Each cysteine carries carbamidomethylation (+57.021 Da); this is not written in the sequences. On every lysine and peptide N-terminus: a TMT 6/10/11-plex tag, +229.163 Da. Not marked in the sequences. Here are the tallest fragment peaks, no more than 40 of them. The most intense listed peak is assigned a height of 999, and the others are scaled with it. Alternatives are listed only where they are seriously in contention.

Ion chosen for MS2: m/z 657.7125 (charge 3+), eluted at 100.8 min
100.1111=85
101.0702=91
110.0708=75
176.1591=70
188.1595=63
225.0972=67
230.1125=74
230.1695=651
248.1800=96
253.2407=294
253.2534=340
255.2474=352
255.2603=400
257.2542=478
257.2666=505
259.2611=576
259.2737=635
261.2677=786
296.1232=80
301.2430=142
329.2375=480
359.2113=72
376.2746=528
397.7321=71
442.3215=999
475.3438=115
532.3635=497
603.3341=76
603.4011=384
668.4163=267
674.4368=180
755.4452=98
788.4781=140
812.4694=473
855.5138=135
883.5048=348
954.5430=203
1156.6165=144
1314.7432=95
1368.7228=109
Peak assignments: {"442.3215": "b2", "230.1695": "tag ion", "376.2746": "y1", "532.3635": "y3", "329.2375": "b1", "812.4694": "b6", "603.4011": "y4", "883.5048": "b7", "668.4163": "b4", "954.5430": "b8", "674.4368": "y5", "301.2430": "a1", "788.4781": "y6", "855.5138": "a7", "475.3438": "y2", "1368.7228": "b12", "755.4452": "b5", "101.0702": "Q immonium", "230.1125": "internal TQ"}
Top candidate: VIPESGAATQNAAGVK
Reliability: almost certain, 99%
Could also be: none in contention
Modified residues: only the fixed ones | Chemical formula: C80[13C]8H149N21[15N]2O27 | Calculated monoisotopic mass: 1970.1202 Da | Share of listed intensity explained: 52% | Bonds covered: 13 of 15 | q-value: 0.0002 | From protein: 2-oxoglutarate dehydrogenase, mitochondrial (MGAL_10B090584, A0A8B6D0A9) | Protein positions: 857-872 | Neutral mass: 1970.116 Da | Stretches of unproven order: P3-E4, T9-Q10

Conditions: The biological material was derived from Mytilus galloprovincialis. Sample details: material: oocytes; multiplexed conditions: seawater control, DMSO 1.5 M, ethylene glycol 1.5 M, each cryoprotectant with flash freezing or monitored slow freezing; fraction: 5. The proteins had been digested by trypsin. MS/MS acquired on LTQ Orbitrap Elite.